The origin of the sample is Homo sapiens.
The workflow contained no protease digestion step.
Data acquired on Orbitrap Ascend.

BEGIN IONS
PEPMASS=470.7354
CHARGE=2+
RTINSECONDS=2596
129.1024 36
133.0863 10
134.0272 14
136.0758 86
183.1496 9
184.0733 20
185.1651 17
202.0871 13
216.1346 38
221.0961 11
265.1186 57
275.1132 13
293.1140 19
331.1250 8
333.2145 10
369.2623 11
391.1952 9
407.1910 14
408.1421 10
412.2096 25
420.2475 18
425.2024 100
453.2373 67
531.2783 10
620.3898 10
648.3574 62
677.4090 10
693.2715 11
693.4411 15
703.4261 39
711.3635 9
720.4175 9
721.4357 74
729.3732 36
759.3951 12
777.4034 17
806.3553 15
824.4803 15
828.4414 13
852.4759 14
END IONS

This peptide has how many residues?
Residues: 8.

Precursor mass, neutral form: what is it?
939.456 Da, found by subtracting 1.00728 from the m/z and multiplying the difference by 2.

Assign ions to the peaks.
333.2145: y3 +KSV | 420.2475: y4 +S | 648.3574: y6 +DL | 777.4034: y7 +E | 293.1140: b2 +YE | 408.1421: b3 +D | 759.3951: y7-H2O | 806.3553: b7-NH3 | 265.1186: a2 | 136.0758: immonium Y

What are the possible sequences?
YEDLSKSV - very strong, 99%
Looks chimeric with: LVRPPGTMA (2+, m/z 471.27): 221.0961: y2 | 369.2623: b3 | 620.3898: b6 | 721.4357: b7 | 729.3732: y7 | 828.4414: y8 | 852.4759: b8